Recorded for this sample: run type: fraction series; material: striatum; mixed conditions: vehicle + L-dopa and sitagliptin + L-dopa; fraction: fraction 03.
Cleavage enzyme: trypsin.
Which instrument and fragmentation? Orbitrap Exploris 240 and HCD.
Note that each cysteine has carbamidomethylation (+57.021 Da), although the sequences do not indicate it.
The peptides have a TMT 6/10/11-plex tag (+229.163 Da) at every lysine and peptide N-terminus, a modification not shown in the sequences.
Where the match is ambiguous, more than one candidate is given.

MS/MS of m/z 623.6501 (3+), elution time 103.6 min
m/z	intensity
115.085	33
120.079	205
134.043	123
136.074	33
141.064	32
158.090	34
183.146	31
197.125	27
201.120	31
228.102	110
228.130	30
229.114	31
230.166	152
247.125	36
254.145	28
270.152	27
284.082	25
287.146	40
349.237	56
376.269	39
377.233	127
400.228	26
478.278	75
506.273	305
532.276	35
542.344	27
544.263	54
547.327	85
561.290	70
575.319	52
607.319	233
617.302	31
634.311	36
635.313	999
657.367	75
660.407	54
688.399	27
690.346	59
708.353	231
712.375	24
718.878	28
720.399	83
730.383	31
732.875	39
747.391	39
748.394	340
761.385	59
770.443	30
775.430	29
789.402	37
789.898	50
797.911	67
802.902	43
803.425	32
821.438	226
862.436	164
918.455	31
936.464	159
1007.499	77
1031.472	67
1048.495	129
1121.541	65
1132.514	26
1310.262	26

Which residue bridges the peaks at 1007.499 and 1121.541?
Here the gap is 114.042, a match for asparagine (N) with its residue mass of 114.043.

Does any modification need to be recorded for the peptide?
No.

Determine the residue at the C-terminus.
That is aspartate (D).

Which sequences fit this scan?
FEELNADLFRGTLD - 99%

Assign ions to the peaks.
120.079 = immonium F | 134.043 = y1 | 228.130 = internal-LN | 229.114 = y2-H2O | 230.166 = tag ion | 247.125 = y2 | 349.237 = a1 | 377.233 = b1 | 478.278 = a2 | 506.273 = b2 | 532.276 = internal-DLFR | 544.263 = y5-NH3 | 561.290 = y5 | 607.319 = a3 | 617.302 = b3-H2O | 635.313 = b3 | 690.346 = y6-H2O | 708.353 = y6 | 720.399 = a4 | 730.383 = b4-H2O | 732.875 = b10^2 | 748.394 = b4 | 761.385 = b11^2 | 802.902 = b12-H2O^2 | 803.425 = y7-H2O | 821.438 = y7 | 862.436 = b5 | 918.455 = y8-H2O | 936.464 = y8 | 1007.499 = y9 | 1031.472 = b7-NH3 | 1048.495 = b7 | 1121.541 = y10

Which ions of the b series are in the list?
b1, b2, b3, b4, b5, b7, b10 and b11.